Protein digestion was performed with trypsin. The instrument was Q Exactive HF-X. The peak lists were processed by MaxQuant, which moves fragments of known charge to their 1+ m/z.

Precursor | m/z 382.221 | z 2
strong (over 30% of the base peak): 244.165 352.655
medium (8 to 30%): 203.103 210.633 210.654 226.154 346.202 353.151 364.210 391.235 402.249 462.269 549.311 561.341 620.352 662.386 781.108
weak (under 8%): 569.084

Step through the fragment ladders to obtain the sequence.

The precursor at m/z 382.221, charge 2+, has a neutral mass of 762.427 Da.

From a start of water plus a proton (19.018), the y ions read from the C-terminal end:
y2 244.165: +225.147 = a gap that fits K + P (order open)
y3 391.235: +147.070 = F
y4 462.269: +71.034 = A
y5 561.341: +99.072 = V
y6 662.386: +101.045 = T
What is left from the last y ion to MH+: 101.05 = T

The steps fix TTVAF[225.147 Da], where a mass stands for residues that they leave open.

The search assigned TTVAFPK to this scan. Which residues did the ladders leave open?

Gap 225.147 -> PK (225.148)
Its calculated mass is 762.428 Da, and the precursor gives 762.427.

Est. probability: 0.99
Ions assigned: b2 (203.103); y2-H2O (226.154); y2 (244.165); y3 (391.235); y4 (462.269); y5 (561.341); y6 (662.386)